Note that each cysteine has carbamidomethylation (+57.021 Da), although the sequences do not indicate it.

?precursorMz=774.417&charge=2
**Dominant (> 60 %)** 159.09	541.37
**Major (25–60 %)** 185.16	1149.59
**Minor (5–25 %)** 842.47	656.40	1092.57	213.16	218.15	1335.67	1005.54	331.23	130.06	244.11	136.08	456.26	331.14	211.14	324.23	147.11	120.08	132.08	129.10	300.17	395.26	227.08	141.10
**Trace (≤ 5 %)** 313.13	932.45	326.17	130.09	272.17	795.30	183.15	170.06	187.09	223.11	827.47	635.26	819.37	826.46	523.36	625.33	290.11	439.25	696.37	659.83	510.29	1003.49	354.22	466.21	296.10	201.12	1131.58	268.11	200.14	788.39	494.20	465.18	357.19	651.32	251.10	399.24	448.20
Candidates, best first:
* VIWGSYWDPLLAK	50%
* VLWGSYWDPLLAK	50%
The I/L forms fit the peaks equally well.
Annotation for the first candidate: y1-H2O (129.10) | y1-NH3 (130.09) | Imm-Y (136.08) | y1 (147.11) | Imm-W (159.09) | int. PL-CO (183.15) | a2 (185.16) | y2-H2O (200.14) | y2-NH3 (201.12) | int. PL (211.14) | b2 (213.16) | y2 (218.15) | int. SY-CO (223.11) | int. WG (244.11) | int. SY (251.10) | int. IW-CO (272.17) | int. IW (300.17) | int. WGS-H2O (313.13) | int. PLL (324.23) | int. DPL (326.17) | int. WGS (331.14) | y3 (331.23) | int. IWG (357.19) | int. PLLA (395.26) | b3 (399.24) | int. DPLL (439.25) | b4 (456.26) | int. YWD (465.18) | int. WGSY (494.20) | y5 (541.37) | y6 (656.40) | y11-NH3^2+ (659.83) | y7 (842.47) | y8 (1005.54) | y9 (1092.57) | y10-H2O (1131.58) | y10 (1149.59) | y11 (1335.67)

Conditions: Sample conditions: organism: microbial mat metagenome (Epsilon- and Gammaproteobacteria); material: filamentous microbial biofilm; setting: shallow-water marine gas vent, about 3 m depth; extract: total protein, Laemmli buffer and urea, in-gel trypsin digest; method: label-free nanoLC-MS/MS, C18, Q Exactive HF, data-dependent acquisition. Protease for the digest: trypsin.